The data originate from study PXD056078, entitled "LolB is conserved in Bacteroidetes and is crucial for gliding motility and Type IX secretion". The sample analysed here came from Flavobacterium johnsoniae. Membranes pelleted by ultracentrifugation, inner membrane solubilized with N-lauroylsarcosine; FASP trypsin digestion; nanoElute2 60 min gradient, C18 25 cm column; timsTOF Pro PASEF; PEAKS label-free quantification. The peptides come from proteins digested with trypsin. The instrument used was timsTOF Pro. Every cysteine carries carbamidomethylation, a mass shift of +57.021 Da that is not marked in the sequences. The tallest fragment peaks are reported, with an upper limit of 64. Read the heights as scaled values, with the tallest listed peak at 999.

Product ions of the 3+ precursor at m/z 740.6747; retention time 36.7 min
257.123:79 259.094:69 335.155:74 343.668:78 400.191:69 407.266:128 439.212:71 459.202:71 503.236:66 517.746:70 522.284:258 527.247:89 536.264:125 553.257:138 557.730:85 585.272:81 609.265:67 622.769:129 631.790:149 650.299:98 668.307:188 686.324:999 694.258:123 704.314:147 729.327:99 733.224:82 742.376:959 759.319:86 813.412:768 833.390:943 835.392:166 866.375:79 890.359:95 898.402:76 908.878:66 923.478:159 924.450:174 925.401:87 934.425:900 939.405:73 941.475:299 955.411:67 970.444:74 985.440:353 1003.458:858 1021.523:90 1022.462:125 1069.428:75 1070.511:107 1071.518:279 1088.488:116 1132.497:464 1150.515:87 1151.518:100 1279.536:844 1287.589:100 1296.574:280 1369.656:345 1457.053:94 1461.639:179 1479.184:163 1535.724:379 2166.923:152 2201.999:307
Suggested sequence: RNEAGGTFTSEEQAGYDLFK
ID confidence: high, 99%
Not ruled out: none
Modifications: none | Chemical formula: C96H142N26O35 | Theoretical neutral mass: 2219.0131 Da | Precursor error: -4.9 ppm | Share of listed intensity explained: 65% | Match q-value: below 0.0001 | From protein: Cytochrome c peroxidase (SAMN05444388_102589, A0A1M6WM85) | Residues: 199-218 | Taxon: Flavobacterium johnsoniae | Measured neutral mass: 2219.002 Da | Residues whose order the peaks leave open: R1-E3, A4-G6, S10-E11, G15-Y16, L18-K20
What each peak is:
257.123 79 QAG internal
259.094 69 EE internal
335.155 74 b7-NH3(2+)
343.668 78 b7(2+)
400.191 69 b3
407.266 128 y3
439.212 71 ?
459.202 71 b9-NH3(2+)
503.236 66 ?
517.746 70 ?
522.284 258 y4
527.247 89 y9-NH3(2+)
536.264 125 ?
553.257 138 ?
557.730 85 ?
585.272 81 b6
609.265 67 ?
622.769 129 ?
631.790 149 ?
650.299 98 ?
668.307 188 b7-H2O
686.324 999 b7
694.258 123 ?
704.314 147 b13(2+)
729.327 99 ?
733.224 82 ?
742.376 959 y6
759.319 86 ?
813.412 768 y7
833.390 943 b8
835.392 166 ?
866.375 79 ?
890.359 95 ?
898.402 76 ?
908.878 66 ?
923.478 159 y8-H2O
924.450 174 y8-NH3
925.401 87 ?
934.425 900 b9
939.405 73 ?
941.475 299 y8
955.411 67 b18-NH3(2+)
970.444 74 ?
985.440 353 ?
1003.458 858 b10-H2O
1021.523 90 ?
1022.462 125 ?
1069.428 75 ?
1070.511 107 y9
1071.518 279 ?
1088.488 116 ?
1132.497 464 b11-H2O
1150.515 87 b11
1151.518 100 b11 13C
1279.536 844 b12
1287.589 100 ?
1296.574 280 ?
1369.656 345 ?
1457.053 94 ?
1461.639 179 b14-NH3
1479.184 163 ?
1535.724 379 ?
2166.923 152 ?
2201.999 307 ?